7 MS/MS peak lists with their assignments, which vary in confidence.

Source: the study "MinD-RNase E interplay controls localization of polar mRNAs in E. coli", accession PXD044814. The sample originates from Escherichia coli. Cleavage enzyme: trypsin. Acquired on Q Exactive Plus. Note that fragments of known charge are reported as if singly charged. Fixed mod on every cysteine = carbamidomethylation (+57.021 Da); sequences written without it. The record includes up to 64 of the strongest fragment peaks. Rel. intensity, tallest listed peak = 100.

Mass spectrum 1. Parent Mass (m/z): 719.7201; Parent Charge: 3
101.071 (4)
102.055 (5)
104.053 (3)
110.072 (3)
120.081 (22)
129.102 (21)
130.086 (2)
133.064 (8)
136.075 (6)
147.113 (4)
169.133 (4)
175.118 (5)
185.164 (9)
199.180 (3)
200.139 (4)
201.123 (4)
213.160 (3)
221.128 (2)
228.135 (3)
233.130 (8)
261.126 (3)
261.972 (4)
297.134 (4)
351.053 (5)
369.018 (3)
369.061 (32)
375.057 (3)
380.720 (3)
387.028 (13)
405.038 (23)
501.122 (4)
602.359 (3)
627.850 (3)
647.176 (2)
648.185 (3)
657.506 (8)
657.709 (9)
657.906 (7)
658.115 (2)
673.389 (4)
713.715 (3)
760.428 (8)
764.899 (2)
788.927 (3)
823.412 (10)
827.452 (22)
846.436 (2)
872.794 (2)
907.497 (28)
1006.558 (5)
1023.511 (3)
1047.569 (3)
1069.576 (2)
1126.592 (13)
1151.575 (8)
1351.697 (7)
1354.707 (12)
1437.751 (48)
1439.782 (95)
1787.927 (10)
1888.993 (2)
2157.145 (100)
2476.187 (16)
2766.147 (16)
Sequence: TFFRGVDISQVFSAKDIAR
Match confidence: probable
Ions assigned: 175.118 y1 +R | 602.359 y5 | 673.389 y6 +A | 760.428 y7 +S | 380.720 y7++ | 907.497 y8 +F | 1006.558 y9 +V | 823.412 b7 | 1023.511 b9 +IS | 1151.575 b10 +Q | 221.128 a2 | 713.715 precursor-H2O+++ | 2157.145 precursor | 101.071 imm(Q) | 120.081 imm(F)

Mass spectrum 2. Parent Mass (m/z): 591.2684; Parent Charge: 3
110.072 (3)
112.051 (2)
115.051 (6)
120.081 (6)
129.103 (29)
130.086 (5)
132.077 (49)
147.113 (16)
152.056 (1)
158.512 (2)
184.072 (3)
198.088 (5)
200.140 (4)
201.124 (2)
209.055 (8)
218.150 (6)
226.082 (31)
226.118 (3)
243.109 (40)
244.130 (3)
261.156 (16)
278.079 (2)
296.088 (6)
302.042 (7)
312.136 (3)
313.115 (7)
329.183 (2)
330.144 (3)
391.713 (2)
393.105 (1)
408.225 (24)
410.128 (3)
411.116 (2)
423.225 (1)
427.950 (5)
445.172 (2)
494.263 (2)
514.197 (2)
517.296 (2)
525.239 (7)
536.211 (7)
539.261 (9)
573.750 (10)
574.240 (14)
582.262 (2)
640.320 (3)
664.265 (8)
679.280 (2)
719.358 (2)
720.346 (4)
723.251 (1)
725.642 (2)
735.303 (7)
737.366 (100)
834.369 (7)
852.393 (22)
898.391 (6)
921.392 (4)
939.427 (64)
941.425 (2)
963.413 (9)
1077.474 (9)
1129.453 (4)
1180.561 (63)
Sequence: AKQSPNTM(+15.99)SDMAAFEK
Match confidence: probable
Ions assigned: 147.113 y1 +K | 423.225 y3 +FE | 494.263 y4 +A | 898.391 y8 | 573.750 y10++ +TM(+15.99) | 679.280 y12++ +PN | 200.140 b2 +AK | 129.103 y1-H2O | 130.086 y1-NH3 | 1129.453 y10-NH3 | 120.081 imm(F)

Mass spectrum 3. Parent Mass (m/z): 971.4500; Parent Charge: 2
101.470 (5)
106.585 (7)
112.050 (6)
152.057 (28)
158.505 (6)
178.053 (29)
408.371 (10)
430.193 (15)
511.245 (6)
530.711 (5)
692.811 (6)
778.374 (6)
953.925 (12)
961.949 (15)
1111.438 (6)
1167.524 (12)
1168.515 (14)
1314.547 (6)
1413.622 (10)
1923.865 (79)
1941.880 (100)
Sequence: DSVGAVVM(+15.99)GPYADLAEGM(+15.99)K
Match confidence: uncertain
Ions assigned: 1167.524 y11 | 1314.547 y12 +M(+15.99) | 1413.622 y13 +V | 430.193 b5 | 511.245 b6-H2O

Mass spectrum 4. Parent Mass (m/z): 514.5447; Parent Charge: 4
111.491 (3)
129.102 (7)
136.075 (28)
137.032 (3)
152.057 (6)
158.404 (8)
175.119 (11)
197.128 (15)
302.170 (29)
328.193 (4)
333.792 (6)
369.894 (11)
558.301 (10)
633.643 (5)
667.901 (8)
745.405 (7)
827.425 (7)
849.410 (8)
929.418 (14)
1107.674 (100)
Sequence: RVGGSTYQVPVEVRPVRR
Match confidence: probable
Ions assigned: 175.119 y1 +R | 1107.674 y9 | 369.894 y9+++ | 667.901 y11++ +QV | 558.301 b6 | 849.410 b8 +YQ | 197.128 int(VP) | 136.075 imm(Y)

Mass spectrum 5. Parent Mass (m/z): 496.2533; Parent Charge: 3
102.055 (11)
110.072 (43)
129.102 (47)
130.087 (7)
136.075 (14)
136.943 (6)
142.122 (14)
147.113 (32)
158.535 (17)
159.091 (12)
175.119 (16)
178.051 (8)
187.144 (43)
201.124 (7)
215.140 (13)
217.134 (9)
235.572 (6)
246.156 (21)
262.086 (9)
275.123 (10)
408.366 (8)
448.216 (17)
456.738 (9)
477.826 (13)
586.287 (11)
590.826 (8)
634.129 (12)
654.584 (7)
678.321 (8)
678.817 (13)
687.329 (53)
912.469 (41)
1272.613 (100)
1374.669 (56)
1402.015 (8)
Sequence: LTTCVHSNWQLK
Match confidence: probable
Ions assigned: 147.113 y1 +K | 912.469 y7 | 456.738 y7++ | 586.287 y9++ +CV | 1272.613 y10 +T | 687.329 y11++ +T | 215.140 b2 +LT | 129.102 y1-H2O | 130.087 y1-NH3 | 678.817 y11-NH3++ | 187.144 a2 | 262.086 int(TC) | 110.072 imm(H) | 159.091 imm(W)

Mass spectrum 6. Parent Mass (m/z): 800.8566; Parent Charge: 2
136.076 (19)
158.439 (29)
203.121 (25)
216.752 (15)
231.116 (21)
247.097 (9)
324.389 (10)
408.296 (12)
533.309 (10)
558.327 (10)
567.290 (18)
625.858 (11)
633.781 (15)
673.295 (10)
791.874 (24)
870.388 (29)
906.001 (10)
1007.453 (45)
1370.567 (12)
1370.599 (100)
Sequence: MVYEAHSTDYQTR
Match confidence: probable
Ions assigned: 567.290 y4 | 870.388 y7 +STD | 1007.453 y8 +H | 1370.599 y11 +YEA | 231.116 b2 +MV | 203.121 a2 | 136.076 imm(Y)

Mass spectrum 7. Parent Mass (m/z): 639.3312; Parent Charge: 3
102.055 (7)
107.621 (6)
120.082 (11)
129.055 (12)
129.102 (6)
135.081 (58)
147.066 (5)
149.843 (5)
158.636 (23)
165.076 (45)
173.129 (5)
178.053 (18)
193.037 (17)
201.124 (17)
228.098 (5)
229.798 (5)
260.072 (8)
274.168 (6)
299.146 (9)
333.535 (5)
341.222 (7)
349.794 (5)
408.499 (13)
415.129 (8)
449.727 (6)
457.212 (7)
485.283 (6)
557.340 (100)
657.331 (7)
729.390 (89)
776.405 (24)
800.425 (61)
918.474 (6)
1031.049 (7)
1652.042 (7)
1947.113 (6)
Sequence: LSPEMVSASTLAGDPITAR
Match confidence: probable
Ions assigned: 557.340 y5 | 729.390 y7 +GD | 800.425 y8 +A | 201.124 b2 +LS | 657.331 b6 | 173.129 a2 | 457.212 int(PEMV) | 102.055 imm(E)